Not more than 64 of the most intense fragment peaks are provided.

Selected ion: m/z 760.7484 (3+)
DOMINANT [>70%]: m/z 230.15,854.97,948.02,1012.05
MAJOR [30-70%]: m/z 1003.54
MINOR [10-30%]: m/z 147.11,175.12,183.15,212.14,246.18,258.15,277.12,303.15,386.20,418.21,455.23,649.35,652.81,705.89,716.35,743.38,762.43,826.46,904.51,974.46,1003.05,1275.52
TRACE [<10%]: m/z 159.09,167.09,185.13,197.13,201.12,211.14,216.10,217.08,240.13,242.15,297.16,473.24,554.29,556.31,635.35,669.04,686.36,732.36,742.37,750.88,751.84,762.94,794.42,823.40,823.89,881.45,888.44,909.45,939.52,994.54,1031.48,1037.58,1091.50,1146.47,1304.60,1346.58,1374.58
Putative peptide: [Carbamidomethyl]-SLQSVGQIIGEVLRPLDNER (confidence 70%)
Fragment matches:
175.12: y1
183.15: internal PL-CO
211.14: internal PL
216.10: internal QS
230.15: a2
240.13: b2-H2O
242.15: internal LQ
258.15: b2
386.20: b3
418.21: y3
455.23: b4-H2O
473.24: b4
554.29: b5-H2O
556.31: y9 2+
649.35: y11 2+
705.89: y12 2+
743.38: y6
762.43: y13 2+
826.46: y14 2+
854.97: y15 2+
881.45: y7-H2O
904.51: y16 2+
939.52: y17-NH3 2+
948.02: y17 2+
994.54: y8-H2O
1003.05: y18-H2O 2+
1003.54: y18-NH3 2+
1012.05: y18 2+

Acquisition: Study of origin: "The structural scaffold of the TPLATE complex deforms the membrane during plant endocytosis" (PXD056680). Taxon: Arabidopsis thaliana. The enzyme used for digestion was trypsin.